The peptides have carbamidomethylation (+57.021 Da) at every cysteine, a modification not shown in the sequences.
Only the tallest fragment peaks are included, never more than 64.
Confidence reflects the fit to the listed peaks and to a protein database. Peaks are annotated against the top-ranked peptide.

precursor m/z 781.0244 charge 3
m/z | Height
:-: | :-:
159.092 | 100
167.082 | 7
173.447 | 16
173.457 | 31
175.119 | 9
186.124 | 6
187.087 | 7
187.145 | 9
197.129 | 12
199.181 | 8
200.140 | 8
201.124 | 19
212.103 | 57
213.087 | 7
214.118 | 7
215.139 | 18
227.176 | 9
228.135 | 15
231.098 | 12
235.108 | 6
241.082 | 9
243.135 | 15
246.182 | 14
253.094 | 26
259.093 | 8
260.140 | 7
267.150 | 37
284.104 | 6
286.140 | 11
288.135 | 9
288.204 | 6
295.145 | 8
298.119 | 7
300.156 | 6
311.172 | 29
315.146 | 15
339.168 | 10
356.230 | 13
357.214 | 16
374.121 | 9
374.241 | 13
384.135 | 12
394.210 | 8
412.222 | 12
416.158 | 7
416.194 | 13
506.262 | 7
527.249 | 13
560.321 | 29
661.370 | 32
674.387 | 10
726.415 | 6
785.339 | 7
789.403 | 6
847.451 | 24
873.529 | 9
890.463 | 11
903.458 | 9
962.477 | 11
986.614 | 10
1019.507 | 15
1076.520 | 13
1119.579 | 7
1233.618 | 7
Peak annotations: 159.092 (immonium W); 246.182 (y2); 267.150 (a2); 295.145 (b2); 356.230 (y3-18); 357.214 (y3-17); 374.241 (y3); 416.158 (int WND); 416.194 (int TWQ); 560.321 (y4); 661.370 (y5); 847.451 (y6); 962.477 (y7); 1076.520 (y8)
Peptide: FFPDVTDEQWNDWTWQVK (confidence 85%)
Monoisotopic mass: 2340.0487 Da
Precursor mass error: +1.1 ppm
Intensity explained: 36%
Cleavages seen: 8 of 17
Measured neutral mass: 2340.051 Da
Order taken from the database: P3-W10, V17-K18

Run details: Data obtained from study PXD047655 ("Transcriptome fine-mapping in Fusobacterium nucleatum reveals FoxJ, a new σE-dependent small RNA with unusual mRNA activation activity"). This one is from Fusobacterium nucleatum subsp. nucleatum ATCC 23726. Sample conditions: strain: ATCC 23726; material: cells; genome: NZ_CP028109.1. Peptides were generated by digestion with trypsin. Spectra were acquired by HCD fragmentation; the instrument was Orbitrap Fusion.